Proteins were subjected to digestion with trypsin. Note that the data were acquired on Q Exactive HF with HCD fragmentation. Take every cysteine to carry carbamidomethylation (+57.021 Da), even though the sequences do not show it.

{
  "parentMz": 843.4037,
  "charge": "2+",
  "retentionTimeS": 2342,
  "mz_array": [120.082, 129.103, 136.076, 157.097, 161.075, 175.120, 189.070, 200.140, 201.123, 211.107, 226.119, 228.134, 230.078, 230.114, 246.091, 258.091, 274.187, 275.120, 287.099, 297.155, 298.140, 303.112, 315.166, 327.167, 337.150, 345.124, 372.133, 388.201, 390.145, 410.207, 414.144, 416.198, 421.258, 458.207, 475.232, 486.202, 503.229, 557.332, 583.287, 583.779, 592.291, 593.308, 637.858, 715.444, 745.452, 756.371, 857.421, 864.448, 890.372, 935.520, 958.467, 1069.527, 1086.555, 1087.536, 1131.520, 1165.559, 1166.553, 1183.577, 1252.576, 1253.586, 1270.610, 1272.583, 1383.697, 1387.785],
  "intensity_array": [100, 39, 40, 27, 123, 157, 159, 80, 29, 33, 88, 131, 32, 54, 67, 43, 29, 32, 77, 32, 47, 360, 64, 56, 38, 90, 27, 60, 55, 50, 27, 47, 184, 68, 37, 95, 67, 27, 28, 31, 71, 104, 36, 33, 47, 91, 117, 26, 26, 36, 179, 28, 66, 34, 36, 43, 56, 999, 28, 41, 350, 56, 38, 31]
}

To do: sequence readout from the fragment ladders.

Precursor neutral mass is 1684.793 Da (m/z 843.4037, charge state 2+).

y series, reading in from the C-terminus, initial value water plus a proton (19.018):
y1 175.120: +156.102 = R
y2 274.187: +99.067 = V
y3 421.258: +147.071 = F
y5 593.308: +172.050 = a gap that fits D + G (order open)
y6 756.371: +163.063 = Y
y7 857.421: +101.050 = T
y8 958.467: +101.046 = T
y10 1183.577: +225.110 = a gap that fits P + Q (order open)
y11 1270.610: +87.033 = S
y12 1383.697: +113.087 = L/I
Between the last y ion and the whole peptide (MH+): 302.10 = a gap (residues unknown)

b series | from N-terminus | start H+ (1.007):
b2 189.070: +188.063 = a gap that fits G + M, or S + T (order open)
b3 303.112: +114.042 = N
b4 416.198: +113.086 = L/I
b5 503.229: +87.031 = S

These steps get as far as [188.063 Da]NLS[225.110 Da]TTY[172.050 Da]FVR, leaving the gaps open. I and L are not distinguished.

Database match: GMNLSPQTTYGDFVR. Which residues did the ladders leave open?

Gap 188.063 -> GM (188.062)
Gap 225.110 -> PQ (225.111)
Gap 172.050 -> GD (172.048)
Whole peptide: calculated 1684.788 Da, measured 1684.793.

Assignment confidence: 99%
Assignments: 175.120 -> y1 +R, 274.187 -> y2 +V, 421.258 -> y3 +F, 593.308 -> y5 +GD, 756.371 -> y6 +Y, 857.421 -> y7 +T, 958.467 -> y8 +T, 1183.577 -> y10 +PQ, 592.291 -> y10(2+), 1270.610 -> y11 +S, 1383.697 -> y12 +L, 189.070 -> b2 +GM, 303.112 -> b3 +N, 416.198 -> b4 +L, 503.229 -> b5 +S, 1165.559 -> y10-18, 1166.553 -> y10-17, 583.287 -> y10-18(2+), 583.779 -> y10-17(2+), 1253.586 -> y11-17, 486.202 -> b5-17, 161.075 -> a2, 275.120 -> a3, 388.201 -> a4, 475.232 -> a5, 200.140 -> int NL-28, 201.123 -> int LS, 226.119 -> int PQ, 228.134 -> int NL, 230.114 -> int QT, 246.091 -> int MN, 297.155 -> int NLS-18, 315.166 -> int NLS, 327.167 -> int PQT, 120.082 -> imm F, 136.076 -> imm Y